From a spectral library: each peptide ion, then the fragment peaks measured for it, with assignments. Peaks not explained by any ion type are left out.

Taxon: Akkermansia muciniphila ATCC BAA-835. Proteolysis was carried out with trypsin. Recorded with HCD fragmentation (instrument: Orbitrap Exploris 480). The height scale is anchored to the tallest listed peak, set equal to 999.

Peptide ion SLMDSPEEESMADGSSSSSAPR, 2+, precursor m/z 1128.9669
-----
  1021.456 = 999 = y11
  1239.527 = 946 = y13
  835.390 = 906 = y9
  862.359 = 891 = y17++
  950.418 = 788 = y10
  1723.710 = 595 = y17
  1152.495 = 503 = y12
  1368.573 = 498 = y14
  272.172 = 477 = y2
  201.123 = 395 = b2
  173.129 = 311 = a2
  691.336 = 302 = y7
  485.189 = 287 = int PEEE
  1497.609 = 284 = y15
  534.222 = 248 = b5
  853.349 = 237 = y17-H2O++
  356.147 = 223 = int PEE
  334.108 = 220 = int MDS
  778.366 = 196 = y8
  604.305 = 194 = y6
  905.873 = 189 = y18++
  572.221 = 159 = int PEEES
  1018.400 = 155 = b9
  343.208 = 151 = y3
  447.191 = 150 = b4
  517.275 = 148 = y5
  430.240 = 145 = y4
  104.053 = 138 = immonium M
  1810.758 = 132 = y18
  227.102 = 131 = int PE
  1626.665 = 106 = y16
  516.212 = 96 = b5-H2O
  1087.426 = 96 = b10-H2O
  1028.910 = 91 = y20++
  443.178 = 85 = int SPEE
  871.347 = 81 = b8-H2O
  1925.770 = 79 = y19
  896.871 = 77 = y18-H2O++
  1000.394 = 77 = b9-H2O
  742.311 = 73 = b7-H2O
  332.165 = 70 = b3
  247.075 = 67 = int MD
  760.321 = 64 = b7
  1350.564 = 64 = y14-H2O
  175.119 = 60 = y1
-----
Assignment confidence: very strong

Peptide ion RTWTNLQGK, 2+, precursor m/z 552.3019
-----
  659.326 = 999 = b5
  900.469 = 977 = b7
  204.134 = 853 = y2
  772.410 = 800 = b6
  543.789 = 735 = precursor-NH3++
  744.417 = 647 = a6
  129.102 = 518 = y1-H2O
  147.113 = 433 = y1
  315.166 = 386 = y3-NH3
  101.071 = 357 = immonium Q
  957.490 = 335 = b8
  872.473 = 334 = a7
  543.297 = 257 = precursor-H2O++
  186.124 = 228 = y2-H2O
  130.087 = 193 = y1-NH3
  545.282 = 181 = b4
  332.192 = 167 = y3
  314.184 = 135 = y3-H2O
  444.237 = 109 = b3
  321.161 = 82 = b5-H2O++
  445.281 = 67 = y4
  642.301 = 66 = b5-NH3
  929.497 = 64 = a8
  416.238 = 60 = a3
  186.088 = 60 = int QG
  386.710 = 60 = b6++
  187.108 = 59 = y2-NH3
  940.465 = 55 = b8-NH3
  527.270 = 52 = b4-H2O
  330.167 = 49 = b5++
  479.251 = 46 = b8++
  101.107 = 45 = immonium K
  559.317 = 43 = y5
-----
Assignment confidence: very strong

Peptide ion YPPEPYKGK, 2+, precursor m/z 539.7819
-----
  818.442 = 999 = y7
  458.251 = 777 = y8++
  233.129 = 416 = a2
  592.346 = 395 = y5
  136.076 = 331 = immonium Y
  129.102 = 250 = y1-H2O
  261.124 = 220 = b2
  389.219 = 114 = int PYK
  409.725 = 109 = y7++
  449.246 = 107 = y8-H2O++
  915.496 = 77 = y8
  615.313 = 68 = int PEPYK
  227.102 = 61 = int PE
  800.430 = 56 = y7-H2O
  204.135 = 50 = y2
  721.389 = 46 = y6
  332.229 = 44 = y3
  712.368 = 44 = int PPEPYK
  487.218 = 42 = b4
  530.773 = 39 = precursor-H2O++
  199.107 = 36 = int PE-CO
  672.340 = 35 = int PEPYKG
  324.154 = 34 = int PPE
  147.113 = 31 = y1
  703.377 = 30 = y6-H2O
  446.239 = 30 = int PYKG
  186.123 = 20 = y2-H2O
  102.055 = 19 = immonium E
-----
Assignment confidence: very strong